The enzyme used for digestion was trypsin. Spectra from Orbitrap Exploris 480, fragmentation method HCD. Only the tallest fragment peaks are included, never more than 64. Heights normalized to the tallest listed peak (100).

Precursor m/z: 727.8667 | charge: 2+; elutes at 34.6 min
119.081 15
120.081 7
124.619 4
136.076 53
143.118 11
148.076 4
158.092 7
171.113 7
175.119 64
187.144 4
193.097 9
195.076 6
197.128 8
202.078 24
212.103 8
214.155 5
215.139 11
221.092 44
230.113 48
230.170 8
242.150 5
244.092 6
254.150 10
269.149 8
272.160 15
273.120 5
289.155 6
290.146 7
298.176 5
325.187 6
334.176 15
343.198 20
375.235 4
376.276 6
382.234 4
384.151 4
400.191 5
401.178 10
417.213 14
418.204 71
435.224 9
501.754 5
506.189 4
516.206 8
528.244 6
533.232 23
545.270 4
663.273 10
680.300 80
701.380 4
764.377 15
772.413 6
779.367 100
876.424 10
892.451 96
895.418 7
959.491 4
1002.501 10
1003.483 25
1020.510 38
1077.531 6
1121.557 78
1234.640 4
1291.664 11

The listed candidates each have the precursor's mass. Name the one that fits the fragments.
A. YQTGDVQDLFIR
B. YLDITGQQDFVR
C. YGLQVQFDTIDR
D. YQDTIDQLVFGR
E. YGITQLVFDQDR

Answer: E

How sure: firm
Fragment assignments: Imm-F = 120.081, Imm-Y = 136.076, GI-CO internal = 143.118, y1-NH3 = 158.092, GI internal = 171.113, y1 = 175.119, IT-CO internal = 187.144, a2 = 193.097, IT-H2O internal = 197.128, TQ-H2O internal = 212.103, QL-CO internal = 214.155, IT internal = 215.139, b2 = 221.092, TQ internal = 230.113, QL internal = 242.150, DQ internal = 244.092, GIT-H2O internal = 254.150, GIT internal = 272.160, y2-NH3 = 273.120, y2 = 290.146, ITQ-H2O internal = 325.187, b3 = 334.176, ITQ internal = 343.198, y3-H2O = 400.191, y3-NH3 = 401.178, b4-H2O = 417.213, y3 = 418.204, b4 = 435.224, y8-H2O++ = 501.754, FDQD internal = 506.189, y4-NH3 = 516.206, y4 = 533.232, b5-H2O = 545.270, y5-NH3 = 663.273, y5 = 680.300, y6 = 779.367, y7 = 892.451, y8-H2O = 1002.501, y8-NH3 = 1003.483, y8 = 1020.510, y9 = 1121.557, y10 = 1234.640, y11 = 1291.664